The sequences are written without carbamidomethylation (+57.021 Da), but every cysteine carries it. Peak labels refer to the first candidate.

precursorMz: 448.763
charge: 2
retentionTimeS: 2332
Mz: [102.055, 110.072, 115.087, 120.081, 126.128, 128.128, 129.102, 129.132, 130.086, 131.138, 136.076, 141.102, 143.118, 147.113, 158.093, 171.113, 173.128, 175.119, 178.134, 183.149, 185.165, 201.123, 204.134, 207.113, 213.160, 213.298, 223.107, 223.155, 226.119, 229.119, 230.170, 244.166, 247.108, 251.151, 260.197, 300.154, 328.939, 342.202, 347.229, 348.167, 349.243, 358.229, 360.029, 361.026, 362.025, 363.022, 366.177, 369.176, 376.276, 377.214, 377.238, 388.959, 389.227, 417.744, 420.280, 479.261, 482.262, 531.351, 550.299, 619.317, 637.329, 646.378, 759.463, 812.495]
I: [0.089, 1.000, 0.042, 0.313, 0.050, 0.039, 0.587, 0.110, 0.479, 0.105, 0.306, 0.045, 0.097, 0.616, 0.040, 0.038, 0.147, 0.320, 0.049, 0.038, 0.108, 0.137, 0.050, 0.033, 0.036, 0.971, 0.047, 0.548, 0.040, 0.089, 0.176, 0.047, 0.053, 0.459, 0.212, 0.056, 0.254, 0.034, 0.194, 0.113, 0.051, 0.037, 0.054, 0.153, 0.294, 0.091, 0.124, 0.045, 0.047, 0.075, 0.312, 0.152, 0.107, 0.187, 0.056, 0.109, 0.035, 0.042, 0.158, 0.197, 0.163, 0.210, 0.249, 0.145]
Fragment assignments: [(147.113, "y_1 +K"), (260.197, "y_2 +L"), (347.229, "y_3 +S"), (531.351, "y_5 +LA"), (646.378, "y_6 +D"), (759.463, "y_7 +L"), (251.151, "b_2 +HL"), (366.177, "b_3 +D"), (479.261, "b_4 +L"), (550.299, "b_5 +A"), (637.329, "b_6 +S"), (129.102, "y_1-H2O"), (130.086, "y_1-NH3"), (201.123, "y_4-NH3^2"), (348.167, "b_3-H2O"), (619.317, "b_6-H2O"), (223.155, "a_2"), (229.119, "int LD"), (300.154, "int DLA"), (342.202, "int LDL"), (110.072, "imm. H")]
Sequence: HLDLASLK 99%
Modifications: none; Elemental formula: C40H69N11O12; Share of listed intensity explained: 51%; Bonds covered: 7 of 7; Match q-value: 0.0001; Observed mass: 895.511 Da; Order taken from the database: none

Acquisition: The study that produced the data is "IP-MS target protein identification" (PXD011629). Recorded for this sample: material: SDS-PAGE gel band of immunoprecipitate; treatment: immunoprecipitation with monoclonal antibody; extract: antibody pull-down, in-gel digest. Cleavage enzyme: trypsin. Precursor fragmentation: HCD.